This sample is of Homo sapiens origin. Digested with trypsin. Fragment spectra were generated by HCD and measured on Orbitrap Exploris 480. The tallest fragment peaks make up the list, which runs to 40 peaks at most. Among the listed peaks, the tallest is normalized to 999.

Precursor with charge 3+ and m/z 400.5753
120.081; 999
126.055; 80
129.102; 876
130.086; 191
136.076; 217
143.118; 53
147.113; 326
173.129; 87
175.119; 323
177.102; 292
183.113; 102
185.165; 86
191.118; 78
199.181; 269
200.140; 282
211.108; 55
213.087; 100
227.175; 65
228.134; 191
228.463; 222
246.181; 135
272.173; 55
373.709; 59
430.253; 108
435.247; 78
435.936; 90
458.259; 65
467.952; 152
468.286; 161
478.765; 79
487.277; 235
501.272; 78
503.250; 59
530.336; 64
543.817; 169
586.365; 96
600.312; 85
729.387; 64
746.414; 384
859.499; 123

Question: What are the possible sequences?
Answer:
- LLNLSERQVK: confident, 99%

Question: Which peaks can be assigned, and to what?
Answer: y1+ 147.113, y2+ 246.181, y4+ 530.336, y6+ 746.414, y6++ 373.709, y7+ 859.499, y7++ 430.253, y8++ 487.277, y9++ 543.817, b2+ 227.175, y1-H2O+ 129.102, y1-NH3+ 130.086, y6-NH3+ 729.387, y8-NH3++ 478.765, a2+ 199.181

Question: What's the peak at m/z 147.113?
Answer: What appears at m/z 147.113 is y1+, namely the last residue (K), charge 1+.

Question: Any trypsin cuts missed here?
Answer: 1 skipped, after R7.